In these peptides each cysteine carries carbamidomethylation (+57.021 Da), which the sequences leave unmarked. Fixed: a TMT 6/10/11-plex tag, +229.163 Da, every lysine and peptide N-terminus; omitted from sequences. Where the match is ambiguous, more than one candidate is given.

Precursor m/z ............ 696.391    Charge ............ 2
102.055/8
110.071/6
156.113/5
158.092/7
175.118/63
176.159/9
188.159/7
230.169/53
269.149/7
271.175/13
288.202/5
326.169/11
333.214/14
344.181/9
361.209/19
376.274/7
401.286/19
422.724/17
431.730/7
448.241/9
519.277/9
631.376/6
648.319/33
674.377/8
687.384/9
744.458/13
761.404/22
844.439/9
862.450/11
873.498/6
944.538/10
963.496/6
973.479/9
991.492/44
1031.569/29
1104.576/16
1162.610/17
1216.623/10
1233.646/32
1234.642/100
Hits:
  MSAEITEIIR (confidence 0.99)
Calculated mass: 1390.7693 Da; Share of listed intensity explained: 66%; Cleavages seen: 9 of 9; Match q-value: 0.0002; Precursor neutral mass: 1390.767 Da
Assignments:
102.055/8 "imm E"
110.071/6 "none"
156.113/5 "none"
158.092/7 "y1-NH3"
175.118/63 "y1"
176.159/9 "none"
188.159/7 "none"
230.169/53 "cleaved tag"
269.149/7 "none"
271.175/13 "y2-NH3"
288.202/5 "y2"
326.169/11 "EIT-H2O internal"
333.214/14 "a1"
344.181/9 "EIT internal"
361.209/19 "b1"
376.274/7 "none"
401.286/19 "y3"
422.724/17 "none"
431.730/7 "none"
448.241/9 "b2"
519.277/9 "b3"
631.376/6 "y5"
648.319/33 "b4"
674.377/8 "none"
687.384/9 "p-H2O^2"
744.458/13 "y6"
761.404/22 "b5"
844.439/9 "b6-H2O"
862.450/11 "b6"
873.498/6 "y7"
944.538/10 "y8"
963.496/6 "a7"
973.479/9 "b7-H2O"
991.492/44 "b7"
1031.569/29 "y9"
1104.576/16 "b8"
1162.610/17 "none"
1216.623/10 "none"
1233.646/32 "none"
1234.642/100 "none"

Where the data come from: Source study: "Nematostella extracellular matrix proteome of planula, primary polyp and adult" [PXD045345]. The sample originates from Nematostella vectensis. Conditions of this sample: material: decellularized mesoglea (extracellular matrix). Protease used: trypsin. Acquired on Q Exactive.